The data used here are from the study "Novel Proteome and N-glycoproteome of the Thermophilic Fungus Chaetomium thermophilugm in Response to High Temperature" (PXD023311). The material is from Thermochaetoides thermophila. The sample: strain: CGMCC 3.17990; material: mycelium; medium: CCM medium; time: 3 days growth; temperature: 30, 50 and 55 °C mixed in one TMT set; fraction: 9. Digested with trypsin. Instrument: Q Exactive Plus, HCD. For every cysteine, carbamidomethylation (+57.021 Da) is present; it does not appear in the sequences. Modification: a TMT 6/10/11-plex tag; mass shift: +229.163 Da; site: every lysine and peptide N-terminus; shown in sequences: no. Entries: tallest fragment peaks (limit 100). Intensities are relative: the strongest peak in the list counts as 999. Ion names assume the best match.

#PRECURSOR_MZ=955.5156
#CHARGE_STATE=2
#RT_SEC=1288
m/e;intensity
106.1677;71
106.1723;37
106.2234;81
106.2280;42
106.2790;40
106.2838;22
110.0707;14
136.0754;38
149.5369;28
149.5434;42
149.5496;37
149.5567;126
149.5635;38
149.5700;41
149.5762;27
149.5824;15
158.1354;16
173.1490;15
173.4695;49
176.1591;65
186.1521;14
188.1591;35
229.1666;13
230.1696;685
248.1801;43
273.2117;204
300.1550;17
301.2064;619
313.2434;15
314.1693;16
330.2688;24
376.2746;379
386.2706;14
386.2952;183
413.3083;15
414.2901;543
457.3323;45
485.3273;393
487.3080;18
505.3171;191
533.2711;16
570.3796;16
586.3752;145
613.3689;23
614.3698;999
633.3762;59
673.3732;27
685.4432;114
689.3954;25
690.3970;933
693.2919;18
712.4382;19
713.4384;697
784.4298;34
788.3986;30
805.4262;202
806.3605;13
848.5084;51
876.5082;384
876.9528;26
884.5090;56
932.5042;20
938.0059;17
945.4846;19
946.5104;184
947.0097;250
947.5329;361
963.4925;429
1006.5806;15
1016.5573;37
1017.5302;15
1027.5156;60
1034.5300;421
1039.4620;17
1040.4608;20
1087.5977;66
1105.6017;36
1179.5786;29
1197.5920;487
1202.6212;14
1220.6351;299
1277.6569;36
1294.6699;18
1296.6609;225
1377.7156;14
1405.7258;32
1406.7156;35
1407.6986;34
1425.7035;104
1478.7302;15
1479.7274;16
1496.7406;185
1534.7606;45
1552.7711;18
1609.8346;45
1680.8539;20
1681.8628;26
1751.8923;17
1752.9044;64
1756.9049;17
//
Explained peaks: b4 = 614.3698, y4 = 690.3970, b5 = 713.4384, intact tag = 230.1696, b1 = 301.2064, b2 = 414.2901, y9 = 1197.5920, y7 = 963.4925, y8 = 1034.5300, b3 = 485.3273, b6 = 876.5082, y1 = 376.2746, b7 = 947.5329, b10 = 1220.6351, precursor-NH3++ = 947.0097, y10 = 1296.6609, a1 = 273.2117, y5 = 805.4262, y2 = 505.3171, y12 = 1496.7406, precursor-H2O++ = 946.5104, a2 = 386.2952, a4 = 586.3752, a5 = 685.4432, y11 = 1425.7035, b9-H2O = 1087.5977, y3 = 633.3762, a6 = 848.5084, b13 = 1534.7606, a3 = 457.3323, y13 = 1609.8346, immonium Y = 136.0754, b8-H2O = 1016.5573, b11 = 1277.6569, b9 = 1105.6017, y11-H2O = 1407.6986, b12 = 1405.7258, y5-NH3 = 788.3986, y9-H2O = 1179.5786, y4-NH3 = 673.3732, y7-H2O = 945.4846, y2-H2O = 487.3080, int(AEV) = 300.1550, int(IAE) = 314.1693, y12-H2O isotope = 1479.7274, y12-H2O = 1478.7302, b10-H2O = 1202.6212, a12 = 1377.7156
Top candidate: AIAEVYASADGQEK
Posterior probability: 99%
PTMs: only the fixed ones; Elemental formula: C78[13C]8H138N18[15N]2O28; Calculated mass: 1909.0199 Da; Mass error: -1.7 ppm; Intensity explained: 87%; Bonds covered: 12 of 13; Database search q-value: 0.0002; Protein's organism: Chaetomium thermophilum; Neutral mass: 1909.017 Da; Order taken from the database: S8-A9